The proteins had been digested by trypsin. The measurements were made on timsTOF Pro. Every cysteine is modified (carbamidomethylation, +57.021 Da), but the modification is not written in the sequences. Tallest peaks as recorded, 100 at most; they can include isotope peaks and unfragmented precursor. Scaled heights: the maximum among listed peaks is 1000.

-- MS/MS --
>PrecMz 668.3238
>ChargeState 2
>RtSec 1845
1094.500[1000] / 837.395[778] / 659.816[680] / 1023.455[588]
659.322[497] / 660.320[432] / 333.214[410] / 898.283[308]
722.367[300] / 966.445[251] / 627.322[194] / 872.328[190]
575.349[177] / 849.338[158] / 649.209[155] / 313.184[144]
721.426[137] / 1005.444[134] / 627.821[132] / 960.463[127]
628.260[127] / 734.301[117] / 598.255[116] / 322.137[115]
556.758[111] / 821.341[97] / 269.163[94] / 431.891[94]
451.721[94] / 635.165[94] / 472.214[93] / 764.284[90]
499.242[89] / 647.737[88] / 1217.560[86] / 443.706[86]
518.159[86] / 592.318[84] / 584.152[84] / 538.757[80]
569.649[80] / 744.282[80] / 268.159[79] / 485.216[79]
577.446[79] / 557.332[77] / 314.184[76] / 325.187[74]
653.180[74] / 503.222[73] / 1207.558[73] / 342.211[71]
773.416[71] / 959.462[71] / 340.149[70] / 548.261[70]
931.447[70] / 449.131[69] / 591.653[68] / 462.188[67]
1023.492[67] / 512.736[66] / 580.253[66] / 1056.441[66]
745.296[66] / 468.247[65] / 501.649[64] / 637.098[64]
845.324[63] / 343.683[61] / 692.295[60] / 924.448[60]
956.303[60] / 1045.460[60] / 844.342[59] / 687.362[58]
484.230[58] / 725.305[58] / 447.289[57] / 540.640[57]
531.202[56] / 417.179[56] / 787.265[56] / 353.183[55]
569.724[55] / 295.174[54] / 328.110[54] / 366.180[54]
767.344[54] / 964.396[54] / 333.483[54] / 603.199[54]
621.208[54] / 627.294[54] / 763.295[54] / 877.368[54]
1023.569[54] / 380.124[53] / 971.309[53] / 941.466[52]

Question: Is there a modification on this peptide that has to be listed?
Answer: Yep: oxidation on M7.

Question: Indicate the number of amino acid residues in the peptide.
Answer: 12 residues long.

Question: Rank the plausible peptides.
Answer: QLAGEDM(ox)EISVK
Posterior probability: 99%

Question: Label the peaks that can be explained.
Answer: 295.174 b(3)-H2O, 313.184 b(3), 333.214 y(3), 353.183 b(4)-NH3, 449.131 GEDM(ox) internal, 499.242 b(5), 503.222 y(9)-H2O 2+, 538.757 y(10)-H2O 2+, 557.332 y(5)-H2O, 575.349 y(5), 659.322 prec-H2O 2+, 659.816 prec-NH3 2+, 660.320 prec-NH3 2+ isotope, 722.367 y(6), 744.282 b(7)-NH3, 837.395 y(7), 872.328 b(8)-H2O, 959.462 y(9)-CH4SO, 966.445 y(8), 1005.444 y(9)-H2O, 1023.455 y(9), 1094.500 y(10), 1207.558 y(11)

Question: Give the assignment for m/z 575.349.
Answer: That's y(5) at m/z 575.349, in other words the last 5 residues (EISVK), charge 1+.

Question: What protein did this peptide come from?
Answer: Calpain-1 catalytic subunit (CAPN1, Q27970), residues 555 to 566.